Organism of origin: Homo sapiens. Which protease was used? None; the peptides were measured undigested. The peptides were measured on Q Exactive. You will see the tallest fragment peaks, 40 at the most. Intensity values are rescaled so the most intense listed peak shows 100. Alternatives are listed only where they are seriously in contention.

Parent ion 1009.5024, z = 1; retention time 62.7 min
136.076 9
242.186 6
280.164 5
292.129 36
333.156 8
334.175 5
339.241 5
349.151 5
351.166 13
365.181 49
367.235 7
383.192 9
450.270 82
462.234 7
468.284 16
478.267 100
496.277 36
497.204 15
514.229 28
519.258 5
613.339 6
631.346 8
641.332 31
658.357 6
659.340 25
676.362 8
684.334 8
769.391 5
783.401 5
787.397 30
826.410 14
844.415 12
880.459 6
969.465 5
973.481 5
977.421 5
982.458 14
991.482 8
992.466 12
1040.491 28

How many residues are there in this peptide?
Length: 9 residues.

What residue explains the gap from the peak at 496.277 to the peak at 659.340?
Observed difference: 163.063. Matching residue: tyrosine (Y). Residue mass: 163.063.

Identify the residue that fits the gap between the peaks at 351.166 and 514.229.
It works out to 163.063, which fits tyrosine (Y) (residue mass 163.063).

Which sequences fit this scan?
EPVGIYQGF
Confidence: 99%
Alternatives: none close

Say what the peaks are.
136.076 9 Imm-Y
242.186 6 ?
280.164 5 ?
292.129 36 int YQ
333.156 8 y3-H2O
334.175 5 int GIY
339.241 5 ?
349.151 5 int YQG
351.166 13 y3
365.181 49 b4-H2O
367.235 7 int PVGI
383.192 9 b4
450.270 82 ?
462.234 7 int GIYQ
468.284 16 a5
478.267 100 b5-H2O
496.277 36 b5
497.204 15 y4-NH3
514.229 28 y4
519.258 5 ?
613.339 6 ?
631.346 8 a6
641.332 31 b6-H2O
658.357 6 int PVGIYQ
659.340 25 b6
676.362 8 ?
684.334 8 y6
769.391 5 b7-H2O
783.401 5 y7
787.397 30 b7
826.410 14 b8-H2O
844.415 12 b8
880.459 6 y8
969.465 5 ?
973.481 5 ?
977.421 5 ?
982.458 14 ?
991.482 8 prec-H2O
992.466 12 prec-NH3
1040.491 28 ?

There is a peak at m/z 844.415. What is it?
Assignment for m/z 844.415: b8, i.e. the first 8 residues (EPVGIYQG), charge 1+.

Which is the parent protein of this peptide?
Protein kinase C delta type (PRKCD, Q05655), residues 308 to 316.

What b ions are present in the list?
b4, b5, b6, b7 and b8.

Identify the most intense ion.
m/z 478.267 represents b5-H2O, namely the first 5 residues (EPVGI), charge 1+ after loss of water.